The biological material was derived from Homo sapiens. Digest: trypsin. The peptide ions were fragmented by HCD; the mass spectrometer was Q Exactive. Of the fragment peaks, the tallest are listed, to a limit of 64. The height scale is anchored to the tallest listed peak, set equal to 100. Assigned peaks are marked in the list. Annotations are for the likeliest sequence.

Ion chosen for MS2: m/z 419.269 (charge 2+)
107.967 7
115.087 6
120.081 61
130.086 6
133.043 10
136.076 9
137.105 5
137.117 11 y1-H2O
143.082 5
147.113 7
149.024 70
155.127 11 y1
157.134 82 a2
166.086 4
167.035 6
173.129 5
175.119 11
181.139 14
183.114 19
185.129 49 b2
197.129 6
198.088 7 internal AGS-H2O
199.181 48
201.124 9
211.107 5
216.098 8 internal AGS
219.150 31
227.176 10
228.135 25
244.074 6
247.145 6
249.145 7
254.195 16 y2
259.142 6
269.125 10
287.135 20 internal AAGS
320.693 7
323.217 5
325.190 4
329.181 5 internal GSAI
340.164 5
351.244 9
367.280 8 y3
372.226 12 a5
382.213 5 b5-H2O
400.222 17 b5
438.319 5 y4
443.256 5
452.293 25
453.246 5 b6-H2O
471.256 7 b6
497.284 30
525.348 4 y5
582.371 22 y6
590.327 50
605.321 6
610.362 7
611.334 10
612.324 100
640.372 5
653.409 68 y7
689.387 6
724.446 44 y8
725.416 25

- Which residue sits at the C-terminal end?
  K (lysine).

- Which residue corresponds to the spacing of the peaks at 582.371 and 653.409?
  A residue mass of 71.037, that of alanine (A), matches the observed gap of 71.038.

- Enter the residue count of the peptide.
  Its length is 9 residues.

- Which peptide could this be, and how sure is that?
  {"LAAGSAIVK(+8)": "near certain, 99%"}

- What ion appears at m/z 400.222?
  m/z 400.222 is due to b5, that is, the first 5 residues (LAAGS), charge 1+.

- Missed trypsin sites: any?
  Zero missed sites.

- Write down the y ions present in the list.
  y1, y2, y3, y4, y5, y6, y7 and y8.

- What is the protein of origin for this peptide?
  Sister chromatid cohesion protein PDS5 homolog B (PDS5B, Q9NTI5), residues 880 to 888.